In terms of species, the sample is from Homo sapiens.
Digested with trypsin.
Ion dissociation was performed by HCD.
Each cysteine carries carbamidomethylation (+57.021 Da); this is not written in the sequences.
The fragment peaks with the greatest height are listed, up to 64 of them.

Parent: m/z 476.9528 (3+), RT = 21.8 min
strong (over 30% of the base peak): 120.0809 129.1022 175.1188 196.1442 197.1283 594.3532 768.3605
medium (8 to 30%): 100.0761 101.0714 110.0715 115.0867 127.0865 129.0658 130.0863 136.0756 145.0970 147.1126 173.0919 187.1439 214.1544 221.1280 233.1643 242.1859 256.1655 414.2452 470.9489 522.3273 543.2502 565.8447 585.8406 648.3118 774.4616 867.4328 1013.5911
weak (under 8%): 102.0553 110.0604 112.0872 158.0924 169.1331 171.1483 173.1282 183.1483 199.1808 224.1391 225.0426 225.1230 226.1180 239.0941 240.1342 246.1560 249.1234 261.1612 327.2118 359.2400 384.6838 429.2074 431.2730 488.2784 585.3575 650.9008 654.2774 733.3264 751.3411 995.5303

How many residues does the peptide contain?
12 residues.

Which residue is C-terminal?
Residue: arginine (R).

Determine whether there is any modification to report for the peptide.
Nope.

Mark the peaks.
y1 +R 175.12, y3 +QK 431.27, y6 +PFV 774.46, y8 2+ +LR 522.33, y9 2+ +S 565.84, y10 2+ +G 594.35, y11 2+ +I 650.90, y1-NH3 158.09, y3-NH3 414.25, y10-NH3 2+ 585.84, b2-H2O 224.14, b2-NH3 225.12, a1 101.07, a2 214.15, p-H2O 3+ 470.95, imm R-NH3 112.09, imm F 120.08

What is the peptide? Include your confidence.
QIGSLRPFVQKR (confidence 99%)

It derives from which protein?
Beta/gamma crystallin domain-containing protein 1 (CRYBG1, Q9Y4K1), residues 1984 to 1995.

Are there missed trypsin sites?
1, namely after K11.

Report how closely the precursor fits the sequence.
A theoretical m/z of 476.9526 puts the error at +0.3 ppm.

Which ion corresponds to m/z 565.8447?
What appears at m/z 565.8447 is y9 2+, namely the last 9 residues (SLRPFVQKR), charge 2+.